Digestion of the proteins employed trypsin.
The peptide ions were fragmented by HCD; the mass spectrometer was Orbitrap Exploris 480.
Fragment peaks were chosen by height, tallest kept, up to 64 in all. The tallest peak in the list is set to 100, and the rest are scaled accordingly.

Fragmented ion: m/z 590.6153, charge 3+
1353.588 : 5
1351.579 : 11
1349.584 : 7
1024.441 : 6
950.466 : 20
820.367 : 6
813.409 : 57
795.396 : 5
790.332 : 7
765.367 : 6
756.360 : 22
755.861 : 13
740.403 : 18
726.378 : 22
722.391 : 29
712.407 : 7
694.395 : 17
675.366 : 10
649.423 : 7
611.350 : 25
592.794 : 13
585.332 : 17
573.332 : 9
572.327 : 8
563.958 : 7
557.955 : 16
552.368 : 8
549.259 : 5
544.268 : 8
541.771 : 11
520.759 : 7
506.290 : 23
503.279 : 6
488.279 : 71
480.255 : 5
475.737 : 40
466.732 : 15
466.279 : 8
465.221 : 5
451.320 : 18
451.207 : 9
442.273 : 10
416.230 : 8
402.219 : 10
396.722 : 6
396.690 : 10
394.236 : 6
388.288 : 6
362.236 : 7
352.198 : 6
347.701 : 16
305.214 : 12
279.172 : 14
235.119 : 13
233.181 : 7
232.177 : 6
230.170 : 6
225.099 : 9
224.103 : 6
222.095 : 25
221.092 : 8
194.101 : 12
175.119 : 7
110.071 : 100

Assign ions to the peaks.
[(451.320, "y1"), (611.350, "y2"), (726.378, "y3"), (813.409, "y4"), (950.466, "y5"), (475.737, "y5++"), (544.268, "y6++"), (592.794, "y7++"), (1351.579, "y8"), (362.236, "b1"), (820.367, "b5"), (795.396, "y4-H2O"), (466.732, "y5-H2O++"), (488.279, "b3-H3PO4"), (585.332, "b4-H3PO4"), (722.391, "b5-H3PO4"), (557.955, "precursor-H3PO4+++"), (225.099, "int HS"), (235.119, "int PH"), (110.071, "H immonium"), (305.214, "tag ion")]

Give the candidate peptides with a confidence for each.
1. (tmtpro)-GGS(ph)PHHSDC(cam)K(tmtpro), 99%

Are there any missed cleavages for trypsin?
No site was missed.